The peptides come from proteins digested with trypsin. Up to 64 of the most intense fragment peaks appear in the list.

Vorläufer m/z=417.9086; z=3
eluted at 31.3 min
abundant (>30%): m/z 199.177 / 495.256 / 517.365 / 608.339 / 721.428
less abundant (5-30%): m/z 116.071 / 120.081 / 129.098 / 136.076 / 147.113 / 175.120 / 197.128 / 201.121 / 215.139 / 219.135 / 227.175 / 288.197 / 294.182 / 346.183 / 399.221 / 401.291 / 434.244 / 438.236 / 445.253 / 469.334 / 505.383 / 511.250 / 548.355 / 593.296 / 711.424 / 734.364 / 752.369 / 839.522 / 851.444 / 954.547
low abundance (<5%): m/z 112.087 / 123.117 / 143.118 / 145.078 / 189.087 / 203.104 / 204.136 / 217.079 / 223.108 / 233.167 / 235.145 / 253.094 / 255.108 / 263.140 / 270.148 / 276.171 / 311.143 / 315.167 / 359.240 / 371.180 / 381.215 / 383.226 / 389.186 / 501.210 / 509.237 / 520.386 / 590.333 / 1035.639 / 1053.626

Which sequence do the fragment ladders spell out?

Precursor m/z 417.9086, charge 3+, neutral mass 1250.704 Da.

Reading the y ions from the C-terminus, with water plus a proton (19.018) as the start:
y1 175.120: +156.102 = R
y2 288.197: +113.077 = L/I
y3 401.291: +113.094 = L/I
y4 548.355: +147.064 = F
y5 711.424: +163.069 = Y
y6 839.522: +128.098 = K
y8 1035.639: +196.117 = a gap consistent with P + V
What is left from the last y ion to MH+: 216.07 = a gap consistent with D + T, or E + S

b series, read from the N-terminus, starting from a proton (1.007):
b2 217.079: +216.072 = a gap consistent with D + T, or E + S
b? 851.444: +634.365 = a stretch of undetermined residues
Delta mass, final b ion to full peptide (MH+ minus water): 382.26 = a stretch of undetermined residues

Partial sequence: <gap 216.072><gap 196.117>KYFLLR. Mass does not tell L from I, so L stands for either.

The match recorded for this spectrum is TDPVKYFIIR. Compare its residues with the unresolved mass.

216.072: TD, 216.075 by calculation
196.117: PV, 196.121 by calculation
The whole peptide comes to 1250.702 Da, against 1250.704 measured.

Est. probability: 99%
Peak labels: 175.120 y1, 288.197 y2, 401.291 y3, 548.355 y4, 711.424 y5, 839.522 y6, 1035.639 y8, 217.079 b2, 851.444 b7, 189.087 a2, 112.087 immonium R-NH3, 120.081 immonium F, 136.076 immonium Y